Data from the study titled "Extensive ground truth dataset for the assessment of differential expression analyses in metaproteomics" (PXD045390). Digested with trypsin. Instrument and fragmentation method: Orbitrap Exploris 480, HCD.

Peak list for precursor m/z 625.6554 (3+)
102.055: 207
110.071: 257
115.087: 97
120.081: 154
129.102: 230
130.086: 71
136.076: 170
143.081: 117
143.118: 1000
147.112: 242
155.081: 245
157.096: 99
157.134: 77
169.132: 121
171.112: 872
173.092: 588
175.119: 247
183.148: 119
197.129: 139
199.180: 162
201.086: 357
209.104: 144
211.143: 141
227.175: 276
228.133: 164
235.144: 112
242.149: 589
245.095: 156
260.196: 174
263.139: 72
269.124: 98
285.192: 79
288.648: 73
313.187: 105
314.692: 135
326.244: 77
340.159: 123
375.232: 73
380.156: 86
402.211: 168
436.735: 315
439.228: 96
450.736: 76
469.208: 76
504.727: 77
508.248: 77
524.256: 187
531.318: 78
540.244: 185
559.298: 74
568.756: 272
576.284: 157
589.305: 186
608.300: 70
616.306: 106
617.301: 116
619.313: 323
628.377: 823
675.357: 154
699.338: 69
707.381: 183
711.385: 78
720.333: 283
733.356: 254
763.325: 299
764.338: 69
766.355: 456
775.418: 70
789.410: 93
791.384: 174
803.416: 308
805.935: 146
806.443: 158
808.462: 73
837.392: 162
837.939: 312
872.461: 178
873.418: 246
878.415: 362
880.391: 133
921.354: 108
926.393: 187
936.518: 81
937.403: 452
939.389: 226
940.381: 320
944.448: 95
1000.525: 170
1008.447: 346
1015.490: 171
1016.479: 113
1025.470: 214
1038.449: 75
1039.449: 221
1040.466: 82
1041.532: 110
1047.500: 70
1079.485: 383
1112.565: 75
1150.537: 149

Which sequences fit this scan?
AEPGNAVHVGAPM(+15.99)PGVISR
Confidence: confident, 99%
Not ruled out: none

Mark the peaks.
102.06 Imm-E, 110.07 Imm-H, 173.09 a2, 175.12 y1, 201.09 b2, 228.13 internal VGA, 269.12 internal PGN, 314.69 y6++, 340.16 internal PGNA, 375.23 y3, 436.74 y8++, 439.23 internal PGNAV, 469.21 b5, 531.32 y5, 540.24 b6, 576.28 internal PGNAVH, 628.38 y6, 775.42 y7, 789.41 y16++, 805.94 y17-CH4SO++, 806.44 y17-CH4SO++ 13C, 808.46 y8-CH4SO, 837.94 y17++, 872.46 y8, 936.52 y10-CH4SO, 1000.53 y10
Probably mixed in: AVAAGM(+15.99)NPM(+15.99)DLK/2 at m/z 625.30, with 147.11 y1, 171.11 b2, 242.15 b3, 260.20 y2, 313.19 b4, 619.31 y5, 733.36 y6, 880.39 y7, 1008.45 y9, 1079.49 y10